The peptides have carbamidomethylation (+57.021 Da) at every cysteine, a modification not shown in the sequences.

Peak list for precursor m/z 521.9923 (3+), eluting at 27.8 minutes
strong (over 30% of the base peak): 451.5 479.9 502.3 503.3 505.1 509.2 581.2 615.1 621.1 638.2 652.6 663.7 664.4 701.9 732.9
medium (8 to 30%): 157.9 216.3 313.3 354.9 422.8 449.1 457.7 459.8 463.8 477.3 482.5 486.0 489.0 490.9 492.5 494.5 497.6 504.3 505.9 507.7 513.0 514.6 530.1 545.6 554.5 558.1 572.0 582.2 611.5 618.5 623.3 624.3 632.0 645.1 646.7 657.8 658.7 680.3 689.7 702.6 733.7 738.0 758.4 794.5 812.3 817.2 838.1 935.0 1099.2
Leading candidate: VSDKIGVIKHLLNK, probability 98%
Mods: none | Molecular formula: C71H126N20O19 | Calculated monoisotopic mass: 1562.9508 Da | Error: +2.7 ppm | Cleavages seen: 6 of 13 | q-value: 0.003 | From protein: Phosphoglycerate kinase (pgk, A0A2T5IN96) | Location: 203-216 | Residues the ladder does not order: K4-I8, H10-L12, N13-K14
Peaks accounted for: 732.9 [y(13)++]; 652.6 [b(12)++]; 689.7 [y(12)++]; 624.3 [y(5)]; 632.0 [y(11)++]; 812.3 [b(8)]; 794.5 [b(8)-H2O]

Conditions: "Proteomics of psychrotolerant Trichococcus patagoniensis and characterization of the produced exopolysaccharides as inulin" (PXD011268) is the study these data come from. The biological source of the sample is Trichococcus patagoniensis. Sample conditions: strain: DSM 18806T; material: cells; treatment: growth at 0 °C; extract: French press lysate, in-gel tryptic digest; fraction: gel slice c. Digestion enzyme: trypsin. Run on LTQ Orbitrap, fragmented with CID. Expect fragment mass errors of up to 0.5 m/z.